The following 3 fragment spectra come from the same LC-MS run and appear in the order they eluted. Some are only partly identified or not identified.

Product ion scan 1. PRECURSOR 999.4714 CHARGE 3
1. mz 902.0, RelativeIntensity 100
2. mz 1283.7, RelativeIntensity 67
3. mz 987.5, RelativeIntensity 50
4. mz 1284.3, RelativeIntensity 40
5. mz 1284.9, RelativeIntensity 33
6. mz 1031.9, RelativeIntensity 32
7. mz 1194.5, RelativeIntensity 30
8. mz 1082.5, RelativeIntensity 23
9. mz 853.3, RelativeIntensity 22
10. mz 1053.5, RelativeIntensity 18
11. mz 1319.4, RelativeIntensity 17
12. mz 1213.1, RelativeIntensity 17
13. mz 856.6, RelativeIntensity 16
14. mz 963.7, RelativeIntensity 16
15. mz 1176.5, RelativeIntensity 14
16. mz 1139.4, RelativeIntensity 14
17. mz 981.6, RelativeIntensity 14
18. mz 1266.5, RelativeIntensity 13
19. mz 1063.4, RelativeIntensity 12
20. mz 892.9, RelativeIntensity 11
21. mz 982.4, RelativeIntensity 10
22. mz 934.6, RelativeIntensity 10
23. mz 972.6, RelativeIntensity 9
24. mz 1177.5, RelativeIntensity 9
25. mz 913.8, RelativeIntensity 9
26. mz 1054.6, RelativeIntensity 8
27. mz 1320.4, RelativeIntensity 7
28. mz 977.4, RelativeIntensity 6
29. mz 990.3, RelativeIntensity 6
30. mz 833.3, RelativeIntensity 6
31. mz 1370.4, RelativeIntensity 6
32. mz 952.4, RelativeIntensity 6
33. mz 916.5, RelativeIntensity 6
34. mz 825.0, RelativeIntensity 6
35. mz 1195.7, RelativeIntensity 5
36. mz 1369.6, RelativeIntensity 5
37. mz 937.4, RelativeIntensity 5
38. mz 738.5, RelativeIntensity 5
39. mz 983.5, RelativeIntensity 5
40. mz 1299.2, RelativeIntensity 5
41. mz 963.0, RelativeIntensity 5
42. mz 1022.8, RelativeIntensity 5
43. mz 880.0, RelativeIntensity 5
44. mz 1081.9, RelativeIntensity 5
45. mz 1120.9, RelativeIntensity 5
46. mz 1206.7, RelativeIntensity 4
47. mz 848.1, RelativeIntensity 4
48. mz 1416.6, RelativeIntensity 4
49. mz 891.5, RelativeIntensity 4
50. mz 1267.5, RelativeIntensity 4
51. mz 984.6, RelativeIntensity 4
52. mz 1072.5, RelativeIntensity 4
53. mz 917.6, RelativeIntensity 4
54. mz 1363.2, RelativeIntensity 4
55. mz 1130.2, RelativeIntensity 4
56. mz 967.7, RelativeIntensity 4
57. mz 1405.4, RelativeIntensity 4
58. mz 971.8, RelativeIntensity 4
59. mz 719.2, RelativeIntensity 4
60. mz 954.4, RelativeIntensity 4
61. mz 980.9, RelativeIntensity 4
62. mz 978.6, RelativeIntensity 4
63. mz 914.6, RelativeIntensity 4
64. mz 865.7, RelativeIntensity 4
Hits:
  ATVQTAFNTPYPGPN(deam)GIGGVTVDGNSSDMK - more likely than not, 80%
Observed mass: 2995.392 Da
Explained peaks: 902.0 -> y19^2, 1031.9 -> y21^2, 1194.5 -> b11, 1082.5 -> y22^2, 853.3 -> y8, 1053.5 -> y10, 1213.1 -> y24^2, 963.7 -> b20-H2O^2, 1176.5 -> b11-H2O, 1139.4 -> y23^2, 1266.5 -> y13, 892.9 -> y19-H2O^2, 934.6 -> b9, 972.6 -> b20^2, 1177.5 -> b11-H2O iso1, 1054.6 -> y10 iso1, 833.3 -> b8, 952.4 -> y9, 916.5 -> b9-H2O, 825.0 -> y17^2, 1195.7 -> b11 iso1, 738.5 -> y7, 1299.2 -> y26^2, 1267.5 -> y13 iso1, 917.6 -> b9-H2O iso1, 1363.2 -> y27^2

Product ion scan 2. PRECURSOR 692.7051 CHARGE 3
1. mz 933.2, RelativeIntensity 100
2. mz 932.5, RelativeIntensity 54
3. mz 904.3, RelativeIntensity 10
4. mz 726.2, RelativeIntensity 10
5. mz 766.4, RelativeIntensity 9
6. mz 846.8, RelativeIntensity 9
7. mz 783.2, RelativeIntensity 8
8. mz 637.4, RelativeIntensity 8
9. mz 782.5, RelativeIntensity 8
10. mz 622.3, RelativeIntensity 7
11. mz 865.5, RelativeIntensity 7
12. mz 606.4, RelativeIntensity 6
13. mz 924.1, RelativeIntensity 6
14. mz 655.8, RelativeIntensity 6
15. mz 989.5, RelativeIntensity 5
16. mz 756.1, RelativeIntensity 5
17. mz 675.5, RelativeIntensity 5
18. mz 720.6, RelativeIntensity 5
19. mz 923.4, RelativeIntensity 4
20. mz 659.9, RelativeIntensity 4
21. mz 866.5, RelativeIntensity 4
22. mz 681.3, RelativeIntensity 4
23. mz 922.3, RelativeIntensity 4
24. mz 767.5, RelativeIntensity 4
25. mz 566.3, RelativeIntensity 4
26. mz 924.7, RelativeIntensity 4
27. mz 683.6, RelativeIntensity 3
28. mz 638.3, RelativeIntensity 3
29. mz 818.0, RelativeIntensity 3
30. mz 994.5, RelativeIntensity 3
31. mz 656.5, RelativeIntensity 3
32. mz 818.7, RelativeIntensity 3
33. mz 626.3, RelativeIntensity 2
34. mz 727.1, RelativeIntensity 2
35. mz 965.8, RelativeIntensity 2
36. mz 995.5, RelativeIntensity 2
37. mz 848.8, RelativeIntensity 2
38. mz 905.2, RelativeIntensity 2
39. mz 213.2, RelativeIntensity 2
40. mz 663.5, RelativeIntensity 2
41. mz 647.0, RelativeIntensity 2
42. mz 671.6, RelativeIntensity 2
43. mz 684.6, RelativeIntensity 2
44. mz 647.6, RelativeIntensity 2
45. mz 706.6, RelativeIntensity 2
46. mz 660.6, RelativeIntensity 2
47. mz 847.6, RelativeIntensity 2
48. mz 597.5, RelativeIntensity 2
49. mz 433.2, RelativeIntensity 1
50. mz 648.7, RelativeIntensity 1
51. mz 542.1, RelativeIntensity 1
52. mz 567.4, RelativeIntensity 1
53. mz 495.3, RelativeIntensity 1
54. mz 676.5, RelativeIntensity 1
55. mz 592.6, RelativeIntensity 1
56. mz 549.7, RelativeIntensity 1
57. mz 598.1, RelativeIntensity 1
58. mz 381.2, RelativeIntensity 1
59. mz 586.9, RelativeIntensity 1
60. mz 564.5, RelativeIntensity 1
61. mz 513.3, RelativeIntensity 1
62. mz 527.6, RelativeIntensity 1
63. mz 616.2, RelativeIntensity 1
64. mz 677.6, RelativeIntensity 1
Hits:
  VLGN(deam)GALTNKLEVEANAFSK - highly likely, 90%
Elemental formula: C91H150N24O31
Monoisotopic mass: 2075.0899 Da
Precursor error: +1.7 ppm
Source protein: Large ribosomal subunit protein uL15 (rplO, Q8A495)
Observed mass: 2075.093 Da
Explained peaks: 932.5 -> y18^2, 904.3 -> y17^2, 726.2 -> y13^2, 766.4 -> y7, 846.8 -> y16^2, 637.4 -> y6, 782.5 -> y14^2, 865.5 -> y8, 606.4 -> b12^2, 756.1 -> b15^2, 675.5 -> y12^2, 720.6 -> b14^2, 866.5 -> y8 iso1, 922.3 -> b18^2, 767.5 -> y7 iso1, 566.3 -> y5, 638.3 -> y6 iso1, 818.0 -> y15^2, 994.5 -> y9, 626.3 -> b7, 965.8 -> b19^2, 995.5 -> y9 iso1, 567.4 -> y5 iso1

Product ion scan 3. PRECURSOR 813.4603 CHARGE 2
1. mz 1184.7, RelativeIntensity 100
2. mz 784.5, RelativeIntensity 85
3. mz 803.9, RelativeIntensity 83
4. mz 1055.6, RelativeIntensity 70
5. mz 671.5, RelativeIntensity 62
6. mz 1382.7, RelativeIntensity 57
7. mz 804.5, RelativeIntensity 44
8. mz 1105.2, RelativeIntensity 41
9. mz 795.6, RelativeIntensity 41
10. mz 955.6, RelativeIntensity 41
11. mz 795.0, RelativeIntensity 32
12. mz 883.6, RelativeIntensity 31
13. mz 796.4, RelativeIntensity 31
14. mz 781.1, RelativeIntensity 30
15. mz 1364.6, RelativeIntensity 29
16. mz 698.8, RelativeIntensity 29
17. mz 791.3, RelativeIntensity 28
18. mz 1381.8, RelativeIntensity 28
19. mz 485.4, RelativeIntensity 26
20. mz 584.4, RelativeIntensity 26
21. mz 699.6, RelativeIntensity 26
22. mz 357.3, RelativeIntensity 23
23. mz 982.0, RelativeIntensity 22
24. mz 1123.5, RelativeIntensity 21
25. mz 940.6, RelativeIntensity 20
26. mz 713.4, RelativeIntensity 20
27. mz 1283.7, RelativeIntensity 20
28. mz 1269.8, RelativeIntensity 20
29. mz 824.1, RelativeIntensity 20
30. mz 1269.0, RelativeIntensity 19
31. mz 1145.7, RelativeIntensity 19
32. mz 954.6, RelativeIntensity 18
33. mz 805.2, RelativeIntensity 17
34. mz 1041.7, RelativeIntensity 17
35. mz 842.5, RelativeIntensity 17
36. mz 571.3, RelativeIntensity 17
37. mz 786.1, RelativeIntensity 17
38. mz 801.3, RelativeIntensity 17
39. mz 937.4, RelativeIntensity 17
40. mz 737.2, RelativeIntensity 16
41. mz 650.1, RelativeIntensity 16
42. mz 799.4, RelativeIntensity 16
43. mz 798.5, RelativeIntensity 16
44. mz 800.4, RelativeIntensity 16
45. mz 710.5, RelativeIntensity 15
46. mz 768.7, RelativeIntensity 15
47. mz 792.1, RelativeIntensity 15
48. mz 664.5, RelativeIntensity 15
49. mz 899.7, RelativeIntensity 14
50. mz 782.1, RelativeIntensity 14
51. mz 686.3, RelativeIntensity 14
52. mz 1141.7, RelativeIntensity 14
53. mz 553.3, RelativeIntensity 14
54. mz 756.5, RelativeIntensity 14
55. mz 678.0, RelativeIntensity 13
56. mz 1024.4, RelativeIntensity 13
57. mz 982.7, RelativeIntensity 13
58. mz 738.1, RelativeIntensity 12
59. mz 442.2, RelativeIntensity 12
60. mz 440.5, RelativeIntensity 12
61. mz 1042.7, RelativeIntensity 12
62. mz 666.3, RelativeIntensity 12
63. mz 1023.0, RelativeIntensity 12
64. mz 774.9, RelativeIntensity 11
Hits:
  ISAAVEN(deam)GVLSVQLPK - almost certain, 99%
Elemental formula: C72H124N18O24
Monoisotopic mass: 1624.9036 Da
Precursor error: +1.5 ppm
Observed mass: 1624.906 Da
Explained peaks: 1184.7 -> y11, 784.5 -> y7, 1055.6 -> y10, 671.5 -> y6, 1382.7 -> b14, 804.5 -> precursor-H2O^2, 955.6 -> b10, 883.6 -> y8, 485.4 -> y4, 584.4 -> y5, 357.3 -> y3, 1123.5 -> b12-H2O, 940.6 -> y9, 713.4 -> y14^2, 1283.7 -> y12, 1269.8 -> b13, 842.5 -> b9, 571.3 -> b6, 686.3 -> b7, 1141.7 -> b12, 553.3 -> b6-H2O, 678.0 -> y13^2

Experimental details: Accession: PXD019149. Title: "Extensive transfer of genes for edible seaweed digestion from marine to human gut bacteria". Derived from Bacteroides thetaiotaomicron. Bacteroides thetaiotaomicron strain 3731 was grown on seaweed-derived carrageenan or galactose as the sole carbon source, in triplicate. Soluble, secreted and membrane proteomes were enriched and analysed by LC-MS/MS to find proteins used in seaweed polysaccharide degradation. Cells harvested in mid-exponential phase; soluble proteome by sonication, then SDS-PAGE with 10 gel slices and trypsin digestion; nano-UPLC C18 reversed-phase on LTQ-Orbitrap. Sample conditions: strain: 3731. The sample was digested using trypsin. The mass spectrometer used was LTQ Orbitrap Classic, with CID as the fragmentation method. Fragment masses are of low resolution, good to about 0.5 m/z.